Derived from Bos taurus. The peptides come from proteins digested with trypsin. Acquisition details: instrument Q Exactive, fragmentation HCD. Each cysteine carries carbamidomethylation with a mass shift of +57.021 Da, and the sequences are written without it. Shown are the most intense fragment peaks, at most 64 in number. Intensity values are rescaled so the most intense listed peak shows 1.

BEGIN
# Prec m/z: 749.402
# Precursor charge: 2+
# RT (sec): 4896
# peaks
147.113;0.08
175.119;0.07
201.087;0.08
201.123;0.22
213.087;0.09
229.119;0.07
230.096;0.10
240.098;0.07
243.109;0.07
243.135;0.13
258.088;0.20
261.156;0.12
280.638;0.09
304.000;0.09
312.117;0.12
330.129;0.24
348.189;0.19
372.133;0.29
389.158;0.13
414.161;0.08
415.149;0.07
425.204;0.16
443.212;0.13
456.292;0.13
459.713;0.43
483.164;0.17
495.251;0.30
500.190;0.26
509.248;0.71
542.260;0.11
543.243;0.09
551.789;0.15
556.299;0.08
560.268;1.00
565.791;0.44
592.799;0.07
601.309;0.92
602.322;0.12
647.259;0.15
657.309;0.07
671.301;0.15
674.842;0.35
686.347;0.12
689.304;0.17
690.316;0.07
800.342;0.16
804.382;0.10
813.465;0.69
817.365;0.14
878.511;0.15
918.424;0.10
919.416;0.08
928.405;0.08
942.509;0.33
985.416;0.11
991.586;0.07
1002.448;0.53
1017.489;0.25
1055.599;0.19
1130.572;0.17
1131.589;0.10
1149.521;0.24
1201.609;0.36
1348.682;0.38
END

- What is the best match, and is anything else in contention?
  EAELLEPLM(ox)PAIR [near certain, 99%]

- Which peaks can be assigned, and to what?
  175.12 = y1, 201.09 = b2, 312.12 = b3-H2O, 330.13 = b3, 425.20 = b4-H2O, 443.21 = b4, 456.29 = y4, 556.30 = b5, 813.47 = y7, 878.51 = y8-CH4SO, 942.51 = y8, 1055.60 = y9